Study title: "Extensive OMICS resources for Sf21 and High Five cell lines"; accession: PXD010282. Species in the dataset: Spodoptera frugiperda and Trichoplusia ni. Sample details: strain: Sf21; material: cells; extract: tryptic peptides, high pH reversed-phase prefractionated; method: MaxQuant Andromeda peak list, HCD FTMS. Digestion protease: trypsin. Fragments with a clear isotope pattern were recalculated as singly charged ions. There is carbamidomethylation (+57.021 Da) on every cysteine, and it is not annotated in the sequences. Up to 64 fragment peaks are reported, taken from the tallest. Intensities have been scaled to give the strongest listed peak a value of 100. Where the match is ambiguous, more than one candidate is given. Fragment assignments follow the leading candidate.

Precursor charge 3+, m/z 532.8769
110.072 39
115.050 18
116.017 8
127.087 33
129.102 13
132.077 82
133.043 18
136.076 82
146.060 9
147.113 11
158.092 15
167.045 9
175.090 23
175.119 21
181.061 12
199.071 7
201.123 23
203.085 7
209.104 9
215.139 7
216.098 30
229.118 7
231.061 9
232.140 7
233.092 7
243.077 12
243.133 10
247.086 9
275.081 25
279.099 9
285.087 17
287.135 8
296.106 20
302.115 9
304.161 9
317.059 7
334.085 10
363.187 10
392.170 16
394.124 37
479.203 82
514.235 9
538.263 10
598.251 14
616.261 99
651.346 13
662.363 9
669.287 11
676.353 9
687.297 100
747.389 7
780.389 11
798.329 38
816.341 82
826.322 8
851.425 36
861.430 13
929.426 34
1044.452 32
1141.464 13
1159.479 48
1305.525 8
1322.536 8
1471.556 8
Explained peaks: 175.119 -> y_1 +R, 232.140 -> y_2 +G, 392.170 -> y_3 +C, 479.203 -> y_4 +S, 616.261 -> y_5 +H, 687.297 -> y_6 +A, 816.341 -> y_7 +E, 929.426 -> y_8 +I, 1044.452 -> y_9 +D, 1159.479 -> y_10 +D, 1322.536 -> y_11 +Y, 275.081 -> b_2 +NC, 158.092 -> y_1-NH3, 598.251 -> y_5-H2O, 669.287 -> y_6-H2O, 798.329 -> y_7-H2O, 1141.464 -> y_10-H2O, 1305.525 -> y_11-NH3, 247.086 -> a_2, 201.123 -> int. DI-CO, 209.104 -> int. AH, 215.139 -> int. IE-CO, 229.118 -> int. DI, 231.061 -> int. DD, 243.133 -> int. IE, 279.099 -> int. YD, 394.124 -> int. YDD, 110.072 -> immonium H, 133.043 -> immonium C(cam), 136.076 -> immonium Y
Interpretation: NCYDDIEAHSCGR - almost certain
Elemental formula: C62H93N21O25S2 | Error: -0.3 ppm | Bonds covered: 11 of 12 | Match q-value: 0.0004 | Residues the ladder does not order: N1-C2